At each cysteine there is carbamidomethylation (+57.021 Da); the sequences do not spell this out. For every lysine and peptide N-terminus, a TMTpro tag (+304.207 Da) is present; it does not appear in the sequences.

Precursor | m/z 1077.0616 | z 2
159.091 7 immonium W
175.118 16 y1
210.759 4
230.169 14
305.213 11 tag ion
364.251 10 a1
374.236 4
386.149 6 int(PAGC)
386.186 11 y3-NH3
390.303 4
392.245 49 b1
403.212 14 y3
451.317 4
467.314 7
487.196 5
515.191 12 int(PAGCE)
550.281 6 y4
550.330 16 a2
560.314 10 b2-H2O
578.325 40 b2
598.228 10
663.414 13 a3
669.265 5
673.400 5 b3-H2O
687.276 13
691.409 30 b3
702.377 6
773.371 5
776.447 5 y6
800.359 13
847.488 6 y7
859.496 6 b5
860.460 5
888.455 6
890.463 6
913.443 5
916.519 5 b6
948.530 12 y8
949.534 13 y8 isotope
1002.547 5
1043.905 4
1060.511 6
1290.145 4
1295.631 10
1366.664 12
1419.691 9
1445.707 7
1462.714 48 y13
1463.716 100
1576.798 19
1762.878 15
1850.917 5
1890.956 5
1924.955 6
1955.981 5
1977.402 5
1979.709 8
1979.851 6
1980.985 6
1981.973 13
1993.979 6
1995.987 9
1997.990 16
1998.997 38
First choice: SWLPAGCETAILFPMR
Posterior probability: 0.99
Modified residues: only the fixed ones
Calculated mass: 2152.1134 Da
Matched intensity: 44%
Cleavages seen: 11 of 15
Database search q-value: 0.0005
Measured neutral mass: 2152.109 Da

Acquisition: Species of origin: Homo sapiens. The study asks whether the natural product sanglifehrin A, which targets the collagen chaperone cyclophilin B, reduces collagen secretion by activated myofibroblasts. The secreted proteins of TGF-beta1-stimulated IMR-90 lung fibroblasts, with and without sanglifehrin A, were profiled by TMT-labelled quantitative proteomics. Each run holds a fraction of one multiplexed pool. Experimental condition: strain: IMR-90; material: lung fibroblast culture supernatant (secretome); method: TMT multiplexed, Orbitrap Fusion Lumos; extract: tryptic peptides. Digestion: trypsin.